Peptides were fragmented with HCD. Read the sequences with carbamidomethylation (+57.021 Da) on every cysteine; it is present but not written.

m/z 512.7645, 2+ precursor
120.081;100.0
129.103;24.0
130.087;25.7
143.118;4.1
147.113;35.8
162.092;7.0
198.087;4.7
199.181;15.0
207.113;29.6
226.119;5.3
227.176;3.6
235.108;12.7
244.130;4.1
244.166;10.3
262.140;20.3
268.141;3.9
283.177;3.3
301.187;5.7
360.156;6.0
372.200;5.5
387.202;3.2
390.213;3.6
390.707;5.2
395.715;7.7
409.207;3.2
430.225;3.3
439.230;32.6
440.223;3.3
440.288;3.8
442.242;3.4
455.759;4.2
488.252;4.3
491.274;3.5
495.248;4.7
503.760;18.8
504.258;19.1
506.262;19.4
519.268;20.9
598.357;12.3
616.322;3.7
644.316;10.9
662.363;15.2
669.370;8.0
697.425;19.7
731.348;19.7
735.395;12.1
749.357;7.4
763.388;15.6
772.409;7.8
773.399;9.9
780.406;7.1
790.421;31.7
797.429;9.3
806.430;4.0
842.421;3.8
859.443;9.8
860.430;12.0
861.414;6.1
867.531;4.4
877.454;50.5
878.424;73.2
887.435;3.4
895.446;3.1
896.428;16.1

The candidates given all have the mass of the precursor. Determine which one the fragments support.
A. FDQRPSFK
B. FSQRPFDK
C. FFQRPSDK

B

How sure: high
Peak assignments: [(120.081, "imm. F"), (878.424, "b7"), (877.454, "y7"), (147.113, "y1"), (439.230, "y7²⁺"), (790.421, "y6"), (207.113, "a2"), (130.087, "y1-NH3"), (129.103, "y1-H2O"), (519.268, "b4"), (262.140, "y2"), (506.262, "y4"), (504.258, "prec-H2O²⁺ M+1"), (503.760, "prec-H2O²⁺"), (763.388, "b6"), (662.363, "y5"), (235.108, "b2"), (735.395, "a6"), (860.430, "y7-NH3"), (773.399, "y6-NH3"), (859.443, "y7-H2O"), (772.409, "y6-H2O"), (395.715, "y6²⁺"), (360.156, "internal PFD"), (372.200, "internal SQR"), (488.252, "y4-H2O"), (244.130, "y2-H2O"), (616.322, "b5"), (491.274, "a4"), (430.225, "y7-H2O²⁺"), (387.202, "y6-NH3²⁺"), (409.207, "y3")]